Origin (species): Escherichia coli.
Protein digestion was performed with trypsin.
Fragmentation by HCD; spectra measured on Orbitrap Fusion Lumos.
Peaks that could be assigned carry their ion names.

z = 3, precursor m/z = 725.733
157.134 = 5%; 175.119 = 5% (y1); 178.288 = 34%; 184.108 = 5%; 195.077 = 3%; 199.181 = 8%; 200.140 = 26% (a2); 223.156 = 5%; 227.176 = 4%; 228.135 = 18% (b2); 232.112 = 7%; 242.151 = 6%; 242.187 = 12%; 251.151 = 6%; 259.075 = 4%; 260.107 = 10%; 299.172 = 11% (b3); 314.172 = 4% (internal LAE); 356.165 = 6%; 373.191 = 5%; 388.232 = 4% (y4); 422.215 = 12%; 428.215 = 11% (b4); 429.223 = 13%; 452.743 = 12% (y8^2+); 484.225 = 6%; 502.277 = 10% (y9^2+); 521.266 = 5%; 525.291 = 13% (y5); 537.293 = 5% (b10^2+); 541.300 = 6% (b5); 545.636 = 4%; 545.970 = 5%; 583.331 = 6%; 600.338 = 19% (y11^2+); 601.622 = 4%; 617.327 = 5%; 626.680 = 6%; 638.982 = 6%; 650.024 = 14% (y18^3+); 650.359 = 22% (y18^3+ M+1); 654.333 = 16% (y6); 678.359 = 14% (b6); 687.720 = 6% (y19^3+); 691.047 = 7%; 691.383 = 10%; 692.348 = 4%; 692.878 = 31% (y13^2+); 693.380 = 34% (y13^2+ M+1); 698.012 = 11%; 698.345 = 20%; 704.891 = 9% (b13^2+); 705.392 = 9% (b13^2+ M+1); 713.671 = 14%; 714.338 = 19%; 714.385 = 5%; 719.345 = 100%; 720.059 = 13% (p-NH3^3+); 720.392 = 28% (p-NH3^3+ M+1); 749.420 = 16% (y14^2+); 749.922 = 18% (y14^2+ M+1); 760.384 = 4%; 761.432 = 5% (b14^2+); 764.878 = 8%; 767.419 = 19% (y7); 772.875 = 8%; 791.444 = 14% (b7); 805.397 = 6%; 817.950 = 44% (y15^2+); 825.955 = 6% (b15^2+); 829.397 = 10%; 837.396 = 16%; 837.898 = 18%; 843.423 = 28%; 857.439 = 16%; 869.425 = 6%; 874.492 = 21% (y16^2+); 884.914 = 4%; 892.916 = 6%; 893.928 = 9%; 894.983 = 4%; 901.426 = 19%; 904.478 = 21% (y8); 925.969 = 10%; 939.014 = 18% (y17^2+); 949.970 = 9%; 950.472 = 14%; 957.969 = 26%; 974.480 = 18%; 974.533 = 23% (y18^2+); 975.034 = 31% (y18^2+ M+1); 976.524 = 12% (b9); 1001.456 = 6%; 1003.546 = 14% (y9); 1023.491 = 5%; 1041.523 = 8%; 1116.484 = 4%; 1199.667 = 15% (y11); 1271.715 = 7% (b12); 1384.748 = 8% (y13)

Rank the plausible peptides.
1) NLAELHIGQPVVHLEHGVGR | 99%